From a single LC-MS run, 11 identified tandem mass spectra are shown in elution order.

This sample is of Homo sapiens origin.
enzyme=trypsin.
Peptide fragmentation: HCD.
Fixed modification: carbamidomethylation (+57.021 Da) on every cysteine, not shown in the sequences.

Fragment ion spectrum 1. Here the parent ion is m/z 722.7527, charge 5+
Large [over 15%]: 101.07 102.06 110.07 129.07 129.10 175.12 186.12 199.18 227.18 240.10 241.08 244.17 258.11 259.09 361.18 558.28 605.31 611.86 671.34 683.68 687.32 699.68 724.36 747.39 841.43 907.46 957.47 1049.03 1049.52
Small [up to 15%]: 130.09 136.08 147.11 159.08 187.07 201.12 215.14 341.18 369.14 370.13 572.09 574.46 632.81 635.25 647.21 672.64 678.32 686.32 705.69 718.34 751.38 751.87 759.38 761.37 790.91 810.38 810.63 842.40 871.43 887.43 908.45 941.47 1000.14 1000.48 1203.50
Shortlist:
1) ILEQEEEEEQAGKPGEPSKKEEGRAGAGLGDGER (90%)
Annotated peaks: 101.07 is immonium Q; 102.06 is immonium E; 175.12 is y1; 199.18 is a2; 227.18 is b2; 361.18 is y3; 558.28 is y12(2+); 605.31 is y18(3+); 678.32 is y14-H2O(2+); 686.32 is y7-NH3; 687.32 is y14(2+); 699.68 is y21(3+); 724.36 is b6-H2O; 751.38 is y15(2+); 761.37 is y23(3+); 907.46 is y18(2+); 1000.48 is y20(2+); 1049.03 is y21(2+); 1049.52 is y21(2+) M+1

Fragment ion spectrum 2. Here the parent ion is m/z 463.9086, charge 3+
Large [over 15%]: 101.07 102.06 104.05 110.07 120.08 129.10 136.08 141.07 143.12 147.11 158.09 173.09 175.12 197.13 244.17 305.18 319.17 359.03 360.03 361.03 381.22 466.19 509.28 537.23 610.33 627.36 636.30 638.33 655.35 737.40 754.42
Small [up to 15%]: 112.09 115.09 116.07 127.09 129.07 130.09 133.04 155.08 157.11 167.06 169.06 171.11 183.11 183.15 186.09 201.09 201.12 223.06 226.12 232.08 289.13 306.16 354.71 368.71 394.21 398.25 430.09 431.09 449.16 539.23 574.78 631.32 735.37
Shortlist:
1) QLRQEVVACMR (99%)
Annotated peaks: 101.07 is a1; 102.06 is immonium E; 104.05 is immonium M; 112.09 is immonium R-NH3; 133.04 is immonium C(cam); 143.12 is internal-VA-CO; 157.11 is y1-H2O; 158.09 is y1-NH3; 171.11 is internal-VA; 175.12 is y1; 232.08 is internal-AC; 289.13 is y2-NH3; 306.16 is y2; 319.17 is b5-H2O(2+); 368.71 is b6-H2O(2+); 381.22 is b3-NH3; 398.25 is b3; 449.16 is y3-NH3; 466.19 is y3; 509.28 is b4-NH3; 537.23 is y4; 627.36 is a5; 636.30 is y5; 638.33 is b5-NH3; 655.35 is b5; 735.37 is y6; 737.40 is b6-NH3; 754.42 is b6

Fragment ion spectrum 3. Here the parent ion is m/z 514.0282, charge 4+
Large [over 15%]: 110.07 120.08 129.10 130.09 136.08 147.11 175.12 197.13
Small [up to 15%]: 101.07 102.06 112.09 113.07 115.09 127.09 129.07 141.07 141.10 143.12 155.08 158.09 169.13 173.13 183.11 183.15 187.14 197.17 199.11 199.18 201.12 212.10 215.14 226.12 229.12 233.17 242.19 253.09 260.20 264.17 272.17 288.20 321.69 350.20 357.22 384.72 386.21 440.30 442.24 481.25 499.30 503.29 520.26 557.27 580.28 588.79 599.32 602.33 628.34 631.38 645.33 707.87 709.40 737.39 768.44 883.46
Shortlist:
1) EILKIDGSNTVDHKNEIK (90%)
Annotated peaks: 102.06 is a1; 110.07 is immonium H; 129.10 is y1-H2O; 130.09 is y1-NH3; 147.11 is y1; 215.14 is a2; 242.19 is y2-H2O; 260.20 is y2; 357.22 is internal-KID; 384.72 is y6(2+); 442.24 is y7(2+); 503.29 is y4; 599.32 is y10(2+); 631.38 is y5; 768.44 is y6; 883.46 is y7

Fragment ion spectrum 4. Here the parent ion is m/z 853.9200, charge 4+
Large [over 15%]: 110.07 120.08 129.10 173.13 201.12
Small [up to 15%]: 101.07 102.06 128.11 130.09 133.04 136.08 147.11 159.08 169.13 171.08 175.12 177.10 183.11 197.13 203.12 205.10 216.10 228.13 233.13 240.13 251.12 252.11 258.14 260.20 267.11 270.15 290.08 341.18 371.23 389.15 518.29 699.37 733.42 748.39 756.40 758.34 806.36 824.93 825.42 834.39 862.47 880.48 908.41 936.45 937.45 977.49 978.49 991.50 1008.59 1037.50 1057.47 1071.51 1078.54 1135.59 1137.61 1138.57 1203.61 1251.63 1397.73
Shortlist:
1) TVGFGTNNSEHITYLEHNPYEKFSKEELK via the M+1 peak (85%)
Annotated peaks: 102.06 is immonium E; 110.07 is immonium H; 120.08 is immonium F; 129.10 is y1-H2O; 130.09 is y1-NH3; 136.08 is immonium Y; 147.11 is y1; 159.08 is internal-GT; 173.13 is a2; 177.10 is internal-GF-CO; 183.11 is b2-H2O; 201.12 is b2; 205.10 is internal-GF; 216.10 is internal-TN; 240.13 is b3-H2O; 252.11 is internal-HN; 258.14 is b3; 260.20 is y2; 267.11 is internal-EH; 371.23 is y3-H2O; 518.29 is y4; 699.37 is y11(2+); 733.42 is y6; 756.40 is y12(2+); 824.93 is y13(2+); 825.42 is y13(2+) M+1; 862.47 is y7-H2O; 880.48 is y7; 1008.59 is y8; 1137.61 is y9; 1397.73 is y11

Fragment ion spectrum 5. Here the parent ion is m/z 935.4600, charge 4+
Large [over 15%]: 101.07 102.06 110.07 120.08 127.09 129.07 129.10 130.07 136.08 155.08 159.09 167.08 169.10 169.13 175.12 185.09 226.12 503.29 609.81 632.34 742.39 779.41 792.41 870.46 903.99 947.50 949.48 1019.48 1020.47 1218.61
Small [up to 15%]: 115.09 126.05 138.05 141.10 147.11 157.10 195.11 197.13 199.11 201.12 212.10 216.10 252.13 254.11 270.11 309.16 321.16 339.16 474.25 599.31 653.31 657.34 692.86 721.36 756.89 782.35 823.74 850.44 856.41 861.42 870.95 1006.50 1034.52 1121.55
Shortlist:
1) NTLRQEKETAAAAAGAVGPPGSWGAEPSSPAFEQLSR (90%)
Annotated peaks: 101.07 is immonium Q; 102.06 is immonium E; 120.08 is immonium F; 127.09 is internal-GP-CO; 129.07 is internal-AG; 129.10 is internal-VG-CO; 141.10 is internal-PA-CO; 155.08 is internal-GP; 157.10 is internal-VG; 159.09 is immonium W; 167.08 is internal-PS-H2O; 169.10 is internal-PA; 175.12 is y1; 185.09 is internal-PS; 195.11 is internal-PP; 201.12 is internal-LS; 216.10 is b2; 252.13 is internal-GPP; 309.16 is internal-GPPG; 339.16 is internal-PPGS; 474.25 is y8(2+); 503.29 is y4; 609.81 is y11(2+); 632.34 is y5; 657.34 is b12(2+); 692.86 is b13(2+); 742.39 is b6; 756.89 is b15(2+); 779.41 is y6; 792.41 is b16(2+); 850.44 is y7; 870.46 is b7; 947.50 is y8; 1020.47 is y20-NH3(2+); 1034.52 is y9; 1121.55 is y10; 1218.61 is y11

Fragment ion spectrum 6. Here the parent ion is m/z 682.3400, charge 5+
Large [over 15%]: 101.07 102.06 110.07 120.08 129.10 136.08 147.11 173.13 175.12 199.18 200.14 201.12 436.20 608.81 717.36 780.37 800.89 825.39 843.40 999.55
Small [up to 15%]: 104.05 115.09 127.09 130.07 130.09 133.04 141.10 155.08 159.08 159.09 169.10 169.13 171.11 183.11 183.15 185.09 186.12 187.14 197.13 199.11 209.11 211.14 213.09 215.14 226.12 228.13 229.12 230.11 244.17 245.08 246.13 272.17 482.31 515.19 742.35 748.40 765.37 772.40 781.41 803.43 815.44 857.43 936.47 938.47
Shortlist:
1) FSHLAADTIIN[+0.9840]GGATSHLAPTDPADRLIDTCR (85%)
Annotated peaks: 110.07 is immonium H; 120.08 is immonium F; 133.04 is immonium C(cam); 175.12 is y1; 230.11 is internal-GAT; 436.20 is y3; 608.81 is y10(2+); 742.35 is b7; 765.37 is y13(2+); 780.37 is y22(3+); 800.89 is y14(2+); 825.39 is b8-H2O; 843.40 is b8; 857.43 is y15(2+); 938.47 is b9-H2O

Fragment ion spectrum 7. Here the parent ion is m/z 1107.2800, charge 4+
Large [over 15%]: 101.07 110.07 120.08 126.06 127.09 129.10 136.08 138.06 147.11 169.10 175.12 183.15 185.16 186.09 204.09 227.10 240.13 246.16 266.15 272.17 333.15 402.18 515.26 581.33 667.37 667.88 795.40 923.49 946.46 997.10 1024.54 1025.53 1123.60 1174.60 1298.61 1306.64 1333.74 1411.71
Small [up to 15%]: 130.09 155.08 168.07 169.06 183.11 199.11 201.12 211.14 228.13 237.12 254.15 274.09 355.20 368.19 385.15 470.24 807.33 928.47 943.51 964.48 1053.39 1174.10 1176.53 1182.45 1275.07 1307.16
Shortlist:
1) ANFSLPEKCDYM[+15.9949]DEVTYGELEKEEAQPIVTKYKEEAR (90%)
Annotated peaks: 101.07 is immonium Q; 120.08 is immonium F; 136.08 is immonium Y; 169.06 is b2-NH3; 175.12 is y1; 186.09 is b2; 246.16 is y2; 333.15 is b3; 355.20 is internal-PEK; 402.18 is b4-H2O; 515.26 is b5-H2O; 667.37 is y11(2+); 795.40 is y6; 923.49 is y7; 1024.54 is y8; 1123.60 is y9; 1174.10 is y20(2+); 1174.60 is y20(2+) M+1; 1298.61 is y32(3+); 1333.74 is y11; 1411.71 is y24-NH3(2+)

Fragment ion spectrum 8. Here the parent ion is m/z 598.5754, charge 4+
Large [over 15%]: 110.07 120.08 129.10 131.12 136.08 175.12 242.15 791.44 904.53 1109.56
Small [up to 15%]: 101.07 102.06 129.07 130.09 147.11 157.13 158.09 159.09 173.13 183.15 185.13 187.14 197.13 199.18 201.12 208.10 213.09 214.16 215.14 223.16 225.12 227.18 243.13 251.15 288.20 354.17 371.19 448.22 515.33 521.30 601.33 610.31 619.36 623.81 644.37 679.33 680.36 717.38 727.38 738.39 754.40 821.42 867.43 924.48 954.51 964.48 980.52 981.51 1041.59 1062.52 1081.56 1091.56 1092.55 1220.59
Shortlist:
1) LQELEARVPEGQHLFENLLR (99%)
Annotated peaks: 101.07 is immonium Q; 102.06 is immonium E; 110.07 is immonium H; 120.08 is immonium F; 158.09 is y1-NH3; 175.12 is y1; 197.13 is internal-VP; 199.18 is internal-LL-CO; 214.16 is a2; 215.14 is internal-EL-CO; 223.16 is internal-HL-CO; 225.12 is b2-NH3; 227.18 is internal-LL; 242.15 is b2; 243.13 is internal-EL; 251.15 is internal-HL; 288.20 is y2; 354.17 is b3-NH3; 371.19 is b3; 515.33 is y4; 521.30 is y8(2+); 644.37 is y5; 717.38 is y18(3+); 791.44 is y6; 904.53 is y7; 954.51 is y16(2+); 1041.59 is y8

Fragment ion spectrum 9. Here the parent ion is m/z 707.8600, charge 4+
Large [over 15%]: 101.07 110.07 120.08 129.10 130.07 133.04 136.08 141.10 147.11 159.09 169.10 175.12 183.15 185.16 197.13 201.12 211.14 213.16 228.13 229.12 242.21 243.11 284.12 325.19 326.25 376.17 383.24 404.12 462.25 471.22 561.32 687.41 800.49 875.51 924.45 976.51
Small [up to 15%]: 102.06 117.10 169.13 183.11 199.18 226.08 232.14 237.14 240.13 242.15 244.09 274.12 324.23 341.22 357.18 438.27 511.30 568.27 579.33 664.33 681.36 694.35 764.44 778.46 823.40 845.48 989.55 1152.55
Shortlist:
1) DLQNPIIVQLCDQWDNPAPVQHVK via the M+1 peak (85%)
Annotated peaks: 101.07 is immonium Q; 110.07 is immonium H; 129.10 is y1-H2O; 133.04 is immonium C(cam); 147.11 is y1; 159.09 is immonium W; 201.12 is a2; 229.12 is b2; 324.23 is internal-PII; 325.19 is internal-NPI; 326.25 is internal-IIV; 341.22 is internal-IVQ; 357.18 is b3; 383.24 is y3; 404.12 is internal-CDQ; 438.27 is y8(2+); 462.25 is internal-PVQH; 471.22 is b4; 511.30 is y4; 561.32 is internal-PVQHV; 568.27 is b5; 664.33 is b6-NH3; 681.36 is b6; 778.46 is y7; 875.51 is y8; 989.55 is y9

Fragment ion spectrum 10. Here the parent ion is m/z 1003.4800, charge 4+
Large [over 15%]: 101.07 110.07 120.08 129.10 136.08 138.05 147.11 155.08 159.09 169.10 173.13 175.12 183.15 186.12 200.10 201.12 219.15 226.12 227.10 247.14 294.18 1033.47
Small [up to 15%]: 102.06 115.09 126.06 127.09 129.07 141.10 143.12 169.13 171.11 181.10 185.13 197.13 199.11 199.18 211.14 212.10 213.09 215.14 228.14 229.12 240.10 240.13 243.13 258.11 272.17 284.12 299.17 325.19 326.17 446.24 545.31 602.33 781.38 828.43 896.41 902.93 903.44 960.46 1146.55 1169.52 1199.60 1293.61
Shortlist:
1) FVAQVGPEIEQFSIENSTDNPDLWFLHDQNSSAFK via the M+1 peak (85%)
Annotated peaks: 101.07 is immonium Q; 102.06 is immonium E; 110.07 is immonium H; 120.08 is immonium F; 129.10 is y1-H2O; 147.11 is y1; 159.09 is immonium W; 219.15 is a2; 247.14 is b2; 284.12 is internal-GPE; 294.18 is y2; 299.17 is internal-VAQ; 326.17 is internal-PDL; 446.24 is b4; 545.31 is b5; 602.33 is b6; 781.38 is y7; 828.43 is b8; 896.41 is y8; 902.93 is y15(2+); 903.44 is y15(2+) M+1; 1033.47 is y9; 1146.55 is y10; 1293.61 is y11

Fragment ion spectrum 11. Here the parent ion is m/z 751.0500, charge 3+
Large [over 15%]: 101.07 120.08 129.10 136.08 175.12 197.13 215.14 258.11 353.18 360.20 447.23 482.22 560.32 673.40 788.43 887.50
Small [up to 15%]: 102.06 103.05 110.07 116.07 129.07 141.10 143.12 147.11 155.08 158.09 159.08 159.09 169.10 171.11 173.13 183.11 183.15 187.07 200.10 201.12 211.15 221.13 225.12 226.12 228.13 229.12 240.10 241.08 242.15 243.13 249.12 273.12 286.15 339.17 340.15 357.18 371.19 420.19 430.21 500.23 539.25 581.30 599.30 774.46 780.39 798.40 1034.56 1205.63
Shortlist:
1) EIQEVQAFTGNFVDLISGQR (99%)
Annotated peaks: 101.07 is immonium Q; 102.06 is a1; 120.08 is immonium F; 158.09 is y1-NH3; 159.08 is internal-TG; 173.13 is internal-IS-CO; 175.12 is y1; 183.11 is internal-IS-H2O; 200.10 is internal-QA; 201.12 is internal-IS; 215.14 is a2; 221.13 is internal-FT-CO; 225.12 is b2-H2O; 228.13 is internal-VQ; 229.12 is internal-EV; 240.10 is internal-QE-H2O; 242.15 is internal-IQ; 243.13 is b2; 249.12 is internal-FT; 258.11 is internal-QE; 273.12 is internal-TGN; 339.17 is internal-QEV-H2O; 353.18 is b3-H2O; 357.18 is internal-QEV; 360.20 is y3; 371.19 is b3; 420.19 is internal-FTGN; 430.21 is y4-NH3; 447.23 is y4; 482.22 is b4-H2O; 500.23 is b4; 560.32 is y5; 581.30 is b5-H2O; 599.30 is b5; 673.40 is y6; 780.39 is b7-H2O; 788.43 is y7; 798.40 is b7; 887.50 is y8; 1034.56 is y9; 1205.63 is y11